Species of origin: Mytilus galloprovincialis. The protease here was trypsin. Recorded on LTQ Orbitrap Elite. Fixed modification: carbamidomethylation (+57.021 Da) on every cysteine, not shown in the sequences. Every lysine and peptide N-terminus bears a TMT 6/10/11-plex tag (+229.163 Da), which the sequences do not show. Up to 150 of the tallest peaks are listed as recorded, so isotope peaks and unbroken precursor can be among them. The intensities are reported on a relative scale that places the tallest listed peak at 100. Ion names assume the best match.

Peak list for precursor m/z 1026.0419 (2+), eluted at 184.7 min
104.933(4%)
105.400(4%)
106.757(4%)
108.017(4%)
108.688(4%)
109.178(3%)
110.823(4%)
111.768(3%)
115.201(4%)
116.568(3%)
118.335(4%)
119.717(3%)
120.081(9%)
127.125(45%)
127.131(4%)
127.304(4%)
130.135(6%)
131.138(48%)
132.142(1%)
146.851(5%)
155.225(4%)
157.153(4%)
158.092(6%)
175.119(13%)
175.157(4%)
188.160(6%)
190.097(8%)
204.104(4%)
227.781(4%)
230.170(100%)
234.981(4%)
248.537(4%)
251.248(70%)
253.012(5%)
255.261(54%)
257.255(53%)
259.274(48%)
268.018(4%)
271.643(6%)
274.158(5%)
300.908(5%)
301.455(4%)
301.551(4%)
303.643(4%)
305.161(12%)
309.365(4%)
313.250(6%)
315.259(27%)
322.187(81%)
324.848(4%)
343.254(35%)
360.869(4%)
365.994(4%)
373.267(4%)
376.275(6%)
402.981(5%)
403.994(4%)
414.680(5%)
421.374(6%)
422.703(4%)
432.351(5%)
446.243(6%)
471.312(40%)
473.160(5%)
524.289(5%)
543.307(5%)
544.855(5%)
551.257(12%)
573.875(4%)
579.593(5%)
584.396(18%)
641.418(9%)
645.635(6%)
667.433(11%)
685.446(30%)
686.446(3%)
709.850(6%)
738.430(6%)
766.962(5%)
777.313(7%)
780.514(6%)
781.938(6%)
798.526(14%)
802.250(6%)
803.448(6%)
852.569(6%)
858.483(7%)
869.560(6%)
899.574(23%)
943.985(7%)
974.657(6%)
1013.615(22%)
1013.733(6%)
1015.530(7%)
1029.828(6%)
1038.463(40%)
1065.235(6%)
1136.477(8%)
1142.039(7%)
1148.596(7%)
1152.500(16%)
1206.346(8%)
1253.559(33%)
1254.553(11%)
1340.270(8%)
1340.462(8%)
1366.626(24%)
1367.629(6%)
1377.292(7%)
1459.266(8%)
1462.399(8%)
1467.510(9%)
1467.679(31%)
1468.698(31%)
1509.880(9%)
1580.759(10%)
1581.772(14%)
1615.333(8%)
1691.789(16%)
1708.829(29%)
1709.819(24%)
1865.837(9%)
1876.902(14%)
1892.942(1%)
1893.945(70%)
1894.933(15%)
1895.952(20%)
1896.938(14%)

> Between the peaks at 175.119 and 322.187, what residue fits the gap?
They sit 147.068 apart, and that matches phenylalanine (F) (residue mass 147.068).

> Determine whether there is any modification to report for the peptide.
Modifications to report: none.

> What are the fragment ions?
y1 175.119, y2 322.187, y5 551.257, y9 1038.463, y10 1152.500, y11 1253.559, y12 1366.626, y13 1467.679, y14 1580.759, y15 1708.829, b1 343.254, b2 471.312, b3 584.396, b4 685.446, b5 798.526, b6 899.574, b7 1013.615, y1-NH3 158.092, y2-NH3 305.161, y7-NH3 777.313, y15-NH3 1691.789, b4-H2O 667.433, b5-H2O 780.514, a1 315.259, immonium F 120.081, whole tag 230.170, reporter 127.125, reporter 127.131, reporter 130.135, reporter 131.138, reporter isotope 132.142, b4 isotope 686.446, y11 isotope 1254.553, y12 isotope 1367.629, y14 isotope 1581.772, y15 isotope 1709.819

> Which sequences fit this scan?
* IQLTITNPFNEGGDFR (almost certain, 99%)